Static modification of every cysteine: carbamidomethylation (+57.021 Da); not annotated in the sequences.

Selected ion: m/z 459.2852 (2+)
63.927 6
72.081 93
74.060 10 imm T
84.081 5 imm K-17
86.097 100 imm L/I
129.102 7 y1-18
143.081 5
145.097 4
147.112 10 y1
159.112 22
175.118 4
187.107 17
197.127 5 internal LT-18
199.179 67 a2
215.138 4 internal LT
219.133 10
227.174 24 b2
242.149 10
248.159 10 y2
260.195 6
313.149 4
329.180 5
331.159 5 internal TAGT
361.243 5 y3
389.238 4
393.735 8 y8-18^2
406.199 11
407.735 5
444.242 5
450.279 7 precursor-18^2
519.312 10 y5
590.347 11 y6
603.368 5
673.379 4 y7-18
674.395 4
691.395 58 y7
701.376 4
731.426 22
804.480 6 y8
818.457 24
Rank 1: LLTAGTITK (confidence 0.99)
Formula: C41H76N10O13
Calculated mass: 916.5593 Da
Observed mass: 916.556 Da
Termini: one end was not made by the enzyme
Stretches of unproven order: G5-T6

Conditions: Recorded for this sample: organism: Synechococcus; treatment: cyanophage infection. Proteins were subjected to digestion with trypsin. These are HCD spectra acquired on Q Exactive.